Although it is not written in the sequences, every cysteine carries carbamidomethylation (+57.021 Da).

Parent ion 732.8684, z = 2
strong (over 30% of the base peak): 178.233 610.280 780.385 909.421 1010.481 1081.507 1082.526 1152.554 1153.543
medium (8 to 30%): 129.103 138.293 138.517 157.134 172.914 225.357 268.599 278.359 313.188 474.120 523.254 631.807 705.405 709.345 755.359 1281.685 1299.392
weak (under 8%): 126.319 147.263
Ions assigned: 157.134 a2, 313.188 b3, 523.254 y5, 610.280 y6, 631.807 y13-H2O++, 709.345 y7, 780.385 y8, 909.421 y9, 1010.481 y10, 1081.507 y11, 1152.554 y12
Sequence: ALQAATEAVSSSSSR 0.99
Modifications: none
Elemental formula: C58H101N19O25
Calculated mass: 1463.7216 Da
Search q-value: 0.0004
Organism: Trichoplusia ni
Termini: one end was not made by the enzyme
Residues the ladder does not order: A1-Q3, S11-R15

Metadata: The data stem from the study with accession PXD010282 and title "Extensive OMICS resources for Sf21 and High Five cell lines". The study's record names Spodoptera frugiperda and Trichoplusia ni. Sample conditions: strain: High Five; material: cells; extract: tryptic peptides, high pH reversed-phase prefractionated; method: MaxQuant Andromeda peak list, HCD FTMS. Proteins were digested with trypsin. Processing: isotope clusters collapsed and converted to charge 1; other peaks left as measured.